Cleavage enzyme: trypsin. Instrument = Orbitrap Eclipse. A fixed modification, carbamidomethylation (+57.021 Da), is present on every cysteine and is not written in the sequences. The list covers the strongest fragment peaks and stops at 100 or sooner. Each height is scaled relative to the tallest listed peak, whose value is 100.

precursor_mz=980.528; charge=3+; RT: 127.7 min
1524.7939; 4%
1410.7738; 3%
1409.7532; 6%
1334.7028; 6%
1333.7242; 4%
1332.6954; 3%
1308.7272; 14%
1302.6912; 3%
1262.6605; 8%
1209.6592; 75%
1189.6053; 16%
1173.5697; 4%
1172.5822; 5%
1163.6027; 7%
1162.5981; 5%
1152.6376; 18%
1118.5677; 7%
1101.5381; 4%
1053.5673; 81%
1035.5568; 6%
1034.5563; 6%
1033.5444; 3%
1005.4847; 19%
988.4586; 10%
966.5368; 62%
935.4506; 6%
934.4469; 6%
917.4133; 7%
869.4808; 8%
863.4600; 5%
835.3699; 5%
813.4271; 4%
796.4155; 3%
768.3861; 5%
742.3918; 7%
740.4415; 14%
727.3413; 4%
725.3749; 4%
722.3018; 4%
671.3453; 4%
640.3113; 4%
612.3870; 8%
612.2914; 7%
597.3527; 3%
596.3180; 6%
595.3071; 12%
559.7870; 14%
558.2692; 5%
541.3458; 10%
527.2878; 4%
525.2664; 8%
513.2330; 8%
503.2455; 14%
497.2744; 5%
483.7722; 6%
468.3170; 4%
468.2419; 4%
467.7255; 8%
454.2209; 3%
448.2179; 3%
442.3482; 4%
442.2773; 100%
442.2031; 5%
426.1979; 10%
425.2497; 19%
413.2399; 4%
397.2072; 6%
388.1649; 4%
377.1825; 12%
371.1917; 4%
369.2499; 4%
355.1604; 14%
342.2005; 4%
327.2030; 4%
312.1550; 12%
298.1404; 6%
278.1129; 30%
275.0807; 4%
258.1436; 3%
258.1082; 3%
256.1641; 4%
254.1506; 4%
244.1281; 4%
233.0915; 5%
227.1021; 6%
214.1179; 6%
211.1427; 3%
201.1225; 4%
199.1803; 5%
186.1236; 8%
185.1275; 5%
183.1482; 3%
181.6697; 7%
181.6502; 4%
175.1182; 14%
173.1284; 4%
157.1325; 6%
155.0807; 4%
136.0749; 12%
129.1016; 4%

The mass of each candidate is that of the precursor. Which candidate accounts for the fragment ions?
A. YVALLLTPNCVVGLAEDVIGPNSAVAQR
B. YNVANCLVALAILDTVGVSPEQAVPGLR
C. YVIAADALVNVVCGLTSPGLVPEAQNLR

It's B: YNVANCLVALAILDTVGVSPEQAVPGLR.

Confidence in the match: 99%
Identified fragments:
175.1182 y1
442.2773 y4
541.3458 y5
612.3870 y6
740.4415 y7
869.4808 y8
966.5368 y9
483.7722 y9²⁺
1053.5673 y10
527.2878 y10²⁺
1152.6376 y11
1209.6592 y12
1308.7272 y13
1524.7939 y15
278.1129 b2
377.1825 b3
448.2179 b4
835.3699 b7
934.4469 b8
1005.4847 b9
1118.5677 b10
1189.6053 b11
1302.6912 b12
425.2497 y4-NH3
1035.5568 y10-H2O
917.4133 b8-NH3
988.4586 b9-NH3
1101.5381 b10-NH3
1172.5822 b11-NH3
155.0807 int PG
157.1325 int AL-CO
173.1284 int TV-CO
185.1275 int AL
186.1236 int NV-CO
201.1225 int TV
214.1179 int NV
227.1021 int PE
244.1281 int GVS
254.1506 int VPG
256.1641 int ALA
258.1082 int EQ
258.1436 int TVG
275.0807 int NC
342.2005 int ILD
355.1604 int PEQ
369.2499 int ALAI
388.1649 int NCL
413.2399 int AILD
426.1979 int PEQA
525.2664 int PEQAV
136.0749 imm. Y
935.4506 b8 M+1